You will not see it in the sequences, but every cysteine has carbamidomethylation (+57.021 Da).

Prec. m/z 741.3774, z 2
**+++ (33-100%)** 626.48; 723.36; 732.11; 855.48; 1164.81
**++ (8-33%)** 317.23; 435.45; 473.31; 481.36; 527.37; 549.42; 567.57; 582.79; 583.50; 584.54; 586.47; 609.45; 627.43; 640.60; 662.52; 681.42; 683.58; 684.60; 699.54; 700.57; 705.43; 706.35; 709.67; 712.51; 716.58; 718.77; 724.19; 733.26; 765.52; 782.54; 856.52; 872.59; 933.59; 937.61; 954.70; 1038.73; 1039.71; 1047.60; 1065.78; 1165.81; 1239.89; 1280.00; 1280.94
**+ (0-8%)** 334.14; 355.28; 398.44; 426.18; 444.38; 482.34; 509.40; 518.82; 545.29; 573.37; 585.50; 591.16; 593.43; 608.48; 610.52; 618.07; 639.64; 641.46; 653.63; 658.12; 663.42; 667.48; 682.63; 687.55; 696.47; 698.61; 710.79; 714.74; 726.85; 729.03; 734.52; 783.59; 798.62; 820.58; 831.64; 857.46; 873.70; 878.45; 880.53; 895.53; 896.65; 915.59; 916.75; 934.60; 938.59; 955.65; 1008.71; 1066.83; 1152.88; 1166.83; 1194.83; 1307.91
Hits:
* GGN[Deamidated]TLTGM[Oxidation]ALNFIR (confidence 80%)
* other (confidence 20%)
Neutral mass: 1480.740 Da
Peak labels:
- p-H2O 2+, 732.11
- y9, 1038.73
- y8, 937.61
- y4, 549.42
- b6-H2O, 527.37
- y5, 662.52
- b10, 933.59
- y9 isotope, 1039.71
- y3, 435.45
- y10-H2O 2+, 567.57
- y6-NH3, 716.58
- b11, 1047.60
- b10-H2O, 915.59
- y8 isotope, 938.59
- y7, 880.53
- b6, 545.29
- b10 isotope, 934.60
- y5 isotope, 663.42
- b9, 820.58
- b10-H2O isotope, 916.75
- b5, 444.38

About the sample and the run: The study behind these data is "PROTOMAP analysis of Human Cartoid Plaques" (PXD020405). Taxonomy: Homo sapiens. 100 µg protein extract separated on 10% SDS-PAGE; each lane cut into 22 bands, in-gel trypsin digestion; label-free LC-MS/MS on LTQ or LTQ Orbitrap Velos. Digestion: trypsin. Fragmentation type: CID. Fragment m/z values are accurate only to about 0.5.